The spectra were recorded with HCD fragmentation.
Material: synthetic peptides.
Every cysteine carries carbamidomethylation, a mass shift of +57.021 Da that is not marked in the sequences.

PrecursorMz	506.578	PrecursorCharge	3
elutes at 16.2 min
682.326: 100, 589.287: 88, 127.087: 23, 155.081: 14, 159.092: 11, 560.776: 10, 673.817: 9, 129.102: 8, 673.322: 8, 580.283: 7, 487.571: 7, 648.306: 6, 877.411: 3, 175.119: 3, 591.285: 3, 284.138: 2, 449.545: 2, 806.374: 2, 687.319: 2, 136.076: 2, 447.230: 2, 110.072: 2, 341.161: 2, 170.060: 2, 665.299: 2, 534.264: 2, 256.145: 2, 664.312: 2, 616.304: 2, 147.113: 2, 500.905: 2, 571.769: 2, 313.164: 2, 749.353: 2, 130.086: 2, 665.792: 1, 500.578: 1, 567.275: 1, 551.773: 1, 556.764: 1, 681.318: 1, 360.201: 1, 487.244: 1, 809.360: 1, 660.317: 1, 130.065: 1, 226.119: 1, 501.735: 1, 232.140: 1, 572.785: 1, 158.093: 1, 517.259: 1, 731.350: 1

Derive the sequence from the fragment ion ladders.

The precursor is at m/z 506.578, its charge is 3+, and its neutral mass is 1516.712 Da.

y series, reading in from the C-terminus, initial value water plus a proton (19.018):
y1 175.119: +156.101 = R
y2 232.140: +57.021 = G
y3 360.201: +128.061 = Q
y4 447.230: +87.029 = S
y5 534.264: +87.034 = S
y6 591.285: +57.021 = G
y7 648.306: +57.021 = G
y8 749.353: +101.047 = T
y9 806.374: +57.021 = G
y10 877.411: +71.037 = A
MH+ exceeds the last y ion by 640.31, corresponding to an unresolved gap

Stepping through the b ions from the N-terminus, beginning from a proton (1.007):
b2 155.081: +154.074 = a gap that may be G + P (this step gives no order)
b3 341.161: +186.080 = W

The complement of y 877.411 lies 300.15 from b 341.161: an unresolved gap

These steps get as far as [gap 154.074]W[gap 300.15]AGTGGSSQGR, leaving the gaps open.

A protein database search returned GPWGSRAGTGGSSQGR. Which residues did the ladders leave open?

- GP: calculated 154.074, observed 154.074
- GSR: calculated 300.155, observed 300.15
The peptide's calculated mass is 1516.713 Da.

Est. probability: 99%
Peak assignments: 127.087 = a2, 155.081 = b2, 158.093 = y1-NH3, 159.092 = imm(W), 175.119 = y1, 232.140 = y2, 256.145 = int. PW-CO, 284.138 = int. PW, 313.164 = a3, 341.161 = b3, 360.201 = y3, 447.230 = y4, 487.244 = int. WGSR, 487.571 = y15+++, 500.578 = precursor-H2O+++, 500.905 = precursor-NH3+++, 517.259 = y11++, 534.264 = y5, 551.773 = y12-H2O++, 560.776 = y12++, 580.283 = y13-H2O++, 589.287 = y13++, 591.285 = y6, 648.306 = y7, 673.322 = y14-H2O++, 673.817 = y14-NH3++, 682.326 = y14++, 731.350 = y8-H2O, 749.353 = y8, 806.374 = y9, 877.411 = y10